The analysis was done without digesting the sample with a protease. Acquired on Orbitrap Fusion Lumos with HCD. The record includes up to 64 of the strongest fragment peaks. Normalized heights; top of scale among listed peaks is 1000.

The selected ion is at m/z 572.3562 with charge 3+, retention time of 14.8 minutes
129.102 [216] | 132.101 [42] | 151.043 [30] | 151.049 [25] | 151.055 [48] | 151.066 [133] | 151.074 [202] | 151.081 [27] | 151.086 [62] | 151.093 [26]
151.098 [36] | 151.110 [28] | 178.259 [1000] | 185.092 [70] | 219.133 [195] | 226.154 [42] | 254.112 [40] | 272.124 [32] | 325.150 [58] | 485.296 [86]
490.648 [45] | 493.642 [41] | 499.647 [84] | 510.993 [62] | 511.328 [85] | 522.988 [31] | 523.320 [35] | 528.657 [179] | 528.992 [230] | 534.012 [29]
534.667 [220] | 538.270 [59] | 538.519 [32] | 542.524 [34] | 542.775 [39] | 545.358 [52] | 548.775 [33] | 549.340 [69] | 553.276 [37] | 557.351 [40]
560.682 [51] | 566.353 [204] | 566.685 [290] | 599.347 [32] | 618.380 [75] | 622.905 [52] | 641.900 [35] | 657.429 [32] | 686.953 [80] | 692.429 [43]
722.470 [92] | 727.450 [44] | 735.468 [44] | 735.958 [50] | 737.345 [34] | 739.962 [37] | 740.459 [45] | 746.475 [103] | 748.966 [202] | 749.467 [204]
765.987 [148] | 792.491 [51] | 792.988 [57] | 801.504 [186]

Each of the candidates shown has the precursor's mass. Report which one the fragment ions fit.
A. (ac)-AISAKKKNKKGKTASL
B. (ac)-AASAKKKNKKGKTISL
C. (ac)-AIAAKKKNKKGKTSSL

Option B: (ac)-AASAKKKNKKGKTISL. Matches (b and y ions) = 5 for A, 18 for B and 5 for C.

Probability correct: 99%
Interpreted peaks:
132.101	y(1)
219.133	y(2)
618.380	y(6)
746.475	y(7)
622.905	y(11)++
686.953	y(12)++
722.470	y(13)++
765.987	y(14)++
510.993	y(14)+++
801.504	y(15)++
185.092	b(2)
272.124	b(3)
599.347	b(6)
727.450	b(7)
485.296	b(9)++
549.340	b(10)++
641.900	b(12)++
692.429	b(13)++
748.966	b(14)++
792.988	y(15)-NH3++
254.112	b(3)-H2O
325.150	b(4)-H2O
739.962	b(14)-H2O++
740.459	b(14)-NH3++
566.353	prec-H2O+++
566.685	prec-NH3+++
511.328	y(14)+++ 13C
749.467	b(14)++ 13C